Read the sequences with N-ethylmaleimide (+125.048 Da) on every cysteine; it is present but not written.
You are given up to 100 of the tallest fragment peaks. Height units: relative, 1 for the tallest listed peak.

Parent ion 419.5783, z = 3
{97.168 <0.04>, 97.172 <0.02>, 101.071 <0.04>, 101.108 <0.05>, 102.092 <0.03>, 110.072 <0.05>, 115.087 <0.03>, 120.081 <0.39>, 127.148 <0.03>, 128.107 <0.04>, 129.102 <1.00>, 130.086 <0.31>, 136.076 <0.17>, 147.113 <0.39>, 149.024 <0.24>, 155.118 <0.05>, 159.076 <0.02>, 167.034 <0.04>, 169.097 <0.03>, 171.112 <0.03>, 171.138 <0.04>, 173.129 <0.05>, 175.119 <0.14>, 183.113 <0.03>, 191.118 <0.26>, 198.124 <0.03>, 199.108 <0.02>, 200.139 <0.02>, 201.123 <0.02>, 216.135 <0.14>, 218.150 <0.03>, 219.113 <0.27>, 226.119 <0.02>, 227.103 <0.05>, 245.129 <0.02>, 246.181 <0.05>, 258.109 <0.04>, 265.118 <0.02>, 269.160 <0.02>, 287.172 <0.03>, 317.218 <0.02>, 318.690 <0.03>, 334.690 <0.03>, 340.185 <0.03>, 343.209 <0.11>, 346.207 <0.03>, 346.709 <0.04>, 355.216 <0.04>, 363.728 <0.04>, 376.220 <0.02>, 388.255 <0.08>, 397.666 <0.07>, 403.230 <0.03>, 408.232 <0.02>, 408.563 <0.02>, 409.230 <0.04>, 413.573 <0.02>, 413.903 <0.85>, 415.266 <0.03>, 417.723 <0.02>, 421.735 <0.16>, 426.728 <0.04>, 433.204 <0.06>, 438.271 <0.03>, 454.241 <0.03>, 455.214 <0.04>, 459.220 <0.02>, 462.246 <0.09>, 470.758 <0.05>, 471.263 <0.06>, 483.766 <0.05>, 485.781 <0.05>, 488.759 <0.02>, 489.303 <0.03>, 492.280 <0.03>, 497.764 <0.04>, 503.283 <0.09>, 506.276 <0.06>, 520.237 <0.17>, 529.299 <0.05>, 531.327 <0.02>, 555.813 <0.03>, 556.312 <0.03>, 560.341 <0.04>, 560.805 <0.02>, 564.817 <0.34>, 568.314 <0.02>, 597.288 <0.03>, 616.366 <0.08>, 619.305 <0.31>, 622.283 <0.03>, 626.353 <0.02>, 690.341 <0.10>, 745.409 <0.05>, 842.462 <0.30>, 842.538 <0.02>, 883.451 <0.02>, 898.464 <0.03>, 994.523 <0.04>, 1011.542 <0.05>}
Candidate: KASKPEIDAAVK - 99%
Chemical formula: C55H97N15O18
Monoisotopic mass: 1255.7136 Da
Error: -0.4 ppm
Matched intensity: 57%
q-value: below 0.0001
Neutral mass: 1255.713 Da
Residues whose order the peaks leave open: none
Assignments:
147.11: y(1)
246.18: y(2)
317.22: y(3)
388.26: y(4)
503.28: y(5)
616.37: y(6)
745.41: y(7)
842.46: y(8)
421.74: y(8)++
485.78: y(9)++
529.30: y(10)++
564.82: y(11)++
200.14: b(2)
287.17: b(3)
415.27: b(4)
470.76: b(9)++
1011.54: b(10)
506.28: b(10)++
555.81: b(11)++
129.10: y(1)-H2O
130.09: y(1)-NH3
183.11: b(2)-NH3
269.16: b(3)-H2O
426.73: b(8)-NH3++
462.25: b(9)-NH3++
994.52: b(10)-NH3
497.76: b(10)-NH3++
101.11: a(1)
413.57: parent-H2O+++
413.90: parent-NH3+++
159.08: int(AS)
171.11: int(AV)
198.12: int(SK-H2O)
199.11: int(PE-CO)
216.14: int(SK)
227.10: int(PE)
258.11: int(DAA)
340.19: int(PEI)
455.21: int(PEID)
597.29: int(PEIDAA)
471.26: b(9)++ isotope
556.31: b(11)++ isotope

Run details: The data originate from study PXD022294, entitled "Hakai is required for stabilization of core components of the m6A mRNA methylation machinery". Species: Drosophila melanogaster. Conditions of this sample: strain: S2R+; material: cells; genotype: control knockdown (lacZ dsRNA). Cleavage enzyme: trypsin. Fragment spectra were generated by HCD and measured on Q Exactive Plus.